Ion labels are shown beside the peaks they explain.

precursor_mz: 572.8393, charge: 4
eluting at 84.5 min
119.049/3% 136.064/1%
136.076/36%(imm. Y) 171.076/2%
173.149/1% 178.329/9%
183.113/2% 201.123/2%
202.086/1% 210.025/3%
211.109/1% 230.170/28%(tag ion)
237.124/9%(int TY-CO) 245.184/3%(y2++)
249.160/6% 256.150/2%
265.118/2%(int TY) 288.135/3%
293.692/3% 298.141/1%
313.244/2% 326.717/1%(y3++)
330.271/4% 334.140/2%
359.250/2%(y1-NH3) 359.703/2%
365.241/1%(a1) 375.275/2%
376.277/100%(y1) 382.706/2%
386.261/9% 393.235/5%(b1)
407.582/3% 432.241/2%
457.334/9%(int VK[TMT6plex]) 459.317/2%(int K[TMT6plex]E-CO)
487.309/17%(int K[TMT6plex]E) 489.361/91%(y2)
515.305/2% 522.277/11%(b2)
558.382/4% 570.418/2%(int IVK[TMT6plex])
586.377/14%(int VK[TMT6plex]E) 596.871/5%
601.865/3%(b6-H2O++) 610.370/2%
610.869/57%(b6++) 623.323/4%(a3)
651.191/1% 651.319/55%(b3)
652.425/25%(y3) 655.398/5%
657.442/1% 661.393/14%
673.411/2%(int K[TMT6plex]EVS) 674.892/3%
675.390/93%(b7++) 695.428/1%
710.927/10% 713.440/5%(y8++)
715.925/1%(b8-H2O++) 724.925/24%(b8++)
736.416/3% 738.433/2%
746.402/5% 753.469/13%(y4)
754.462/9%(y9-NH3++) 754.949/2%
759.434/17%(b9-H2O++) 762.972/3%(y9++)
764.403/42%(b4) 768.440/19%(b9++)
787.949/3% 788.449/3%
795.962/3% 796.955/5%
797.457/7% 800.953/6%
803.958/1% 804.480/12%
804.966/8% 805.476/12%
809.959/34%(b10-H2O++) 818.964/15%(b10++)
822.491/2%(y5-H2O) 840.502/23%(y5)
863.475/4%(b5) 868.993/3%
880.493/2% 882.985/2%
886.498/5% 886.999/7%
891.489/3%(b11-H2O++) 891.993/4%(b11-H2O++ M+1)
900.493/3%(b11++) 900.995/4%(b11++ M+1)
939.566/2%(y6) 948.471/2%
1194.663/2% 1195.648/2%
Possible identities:
1. [TMT6plex]-YEEIVK[TMT6plex]EVSTYIK[TMT6plex]	0.99
PTMs: a TMT 6/10/11-plex tag on the N-terminus, a TMT 6/10/11-plex tag on K6 and a TMT 6/10/11-plex tag on K13; Theoretical neutral mass: 2287.3284 Da; Precursor mass error: -0.1 ppm; Share of listed intensity explained: 79%; Cleavages seen: 12 of 12; Neutral mass: 2287.328 Da; Order not shown by the fragments: none

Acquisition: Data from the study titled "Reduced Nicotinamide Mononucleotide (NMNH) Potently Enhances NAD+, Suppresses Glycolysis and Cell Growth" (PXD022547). This one is from Homo sapiens. Sample details: material: cultured cells. Proteolysis: trypsin. MS2 spectra: HCD, acquired on Orbitrap Fusion Lumos.